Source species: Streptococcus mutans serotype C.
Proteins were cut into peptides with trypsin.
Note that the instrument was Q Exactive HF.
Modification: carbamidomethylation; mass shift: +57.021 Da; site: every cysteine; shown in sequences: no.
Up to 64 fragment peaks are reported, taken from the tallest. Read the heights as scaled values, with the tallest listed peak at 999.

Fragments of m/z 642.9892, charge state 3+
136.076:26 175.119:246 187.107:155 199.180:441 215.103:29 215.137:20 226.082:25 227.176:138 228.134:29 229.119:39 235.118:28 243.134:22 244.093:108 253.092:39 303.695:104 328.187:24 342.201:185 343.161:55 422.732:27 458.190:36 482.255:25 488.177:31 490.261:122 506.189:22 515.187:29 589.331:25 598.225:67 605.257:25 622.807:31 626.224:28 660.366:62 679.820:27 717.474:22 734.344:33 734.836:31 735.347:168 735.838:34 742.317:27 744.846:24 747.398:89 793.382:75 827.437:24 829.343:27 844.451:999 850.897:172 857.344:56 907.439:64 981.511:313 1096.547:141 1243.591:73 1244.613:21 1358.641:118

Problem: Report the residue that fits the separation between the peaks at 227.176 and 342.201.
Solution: That is a gap of 115.025, so it matches aspartate (D) (residue mass 115.027).

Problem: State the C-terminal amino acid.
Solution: R = arginine.

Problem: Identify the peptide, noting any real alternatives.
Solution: ILDVQDFDHPSAVSLDR
Conf.: secure, 99%

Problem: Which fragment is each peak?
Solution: 175.119 (y1) | 187.107 (int VS) | 199.180 (a2) | 215.103 (int DV) | 227.176 (b2) | 228.134 (int VQ) | 229.119 (int LD) | 235.118 (int HP) | 244.093 (int QD) | 253.092 (int DH) | 328.187 (int LDV) | 342.201 (b3) | 343.161 (int DVQ) | 422.732 (y8++) | 458.190 (int DVQD) | 482.255 (y9-H2O++) | 490.261 (y4) | 506.189 (int QDFD) | 515.187 (int DFDH) | 589.331 (y5) | 660.366 (y6) | 679.820 (y12++) | 747.398 (y7) | 793.382 (y14++) | 844.451 (y8) | 850.897 (y15++) | 907.439 (y16++) | 981.511 (y9) | 1096.547 (y10) | 1358.641 (y12)

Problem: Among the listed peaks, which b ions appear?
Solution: b2 and b3.

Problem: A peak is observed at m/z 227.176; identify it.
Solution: That's b2 at m/z 227.176, in other words the first 2 residues (IL), charge 1+.